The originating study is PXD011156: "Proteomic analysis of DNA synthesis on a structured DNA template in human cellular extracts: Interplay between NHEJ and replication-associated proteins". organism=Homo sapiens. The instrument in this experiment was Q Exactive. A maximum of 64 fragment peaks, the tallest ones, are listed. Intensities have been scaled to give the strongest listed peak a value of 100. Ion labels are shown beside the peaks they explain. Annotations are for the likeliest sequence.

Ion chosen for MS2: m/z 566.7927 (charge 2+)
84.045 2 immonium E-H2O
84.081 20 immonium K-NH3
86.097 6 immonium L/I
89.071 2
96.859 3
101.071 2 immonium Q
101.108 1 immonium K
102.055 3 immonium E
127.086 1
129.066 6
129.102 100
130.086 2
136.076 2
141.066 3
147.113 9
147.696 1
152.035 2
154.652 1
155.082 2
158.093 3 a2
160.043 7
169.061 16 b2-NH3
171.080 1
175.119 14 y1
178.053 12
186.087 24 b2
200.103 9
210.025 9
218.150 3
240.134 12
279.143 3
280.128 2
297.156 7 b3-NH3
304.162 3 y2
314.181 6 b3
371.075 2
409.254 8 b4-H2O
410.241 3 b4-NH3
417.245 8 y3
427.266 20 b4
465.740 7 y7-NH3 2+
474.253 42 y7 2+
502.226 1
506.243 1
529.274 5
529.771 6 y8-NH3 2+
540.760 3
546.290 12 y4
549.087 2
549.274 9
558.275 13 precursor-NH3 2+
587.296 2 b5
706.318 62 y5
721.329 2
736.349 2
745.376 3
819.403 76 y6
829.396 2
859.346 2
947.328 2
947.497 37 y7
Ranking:
1) GQKLC[+57.0215]EIER	99%
Elemental formula: C46H81N15O16S; Theoretical neutral mass: 1131.5706 Da; Taxon: Homo sapiens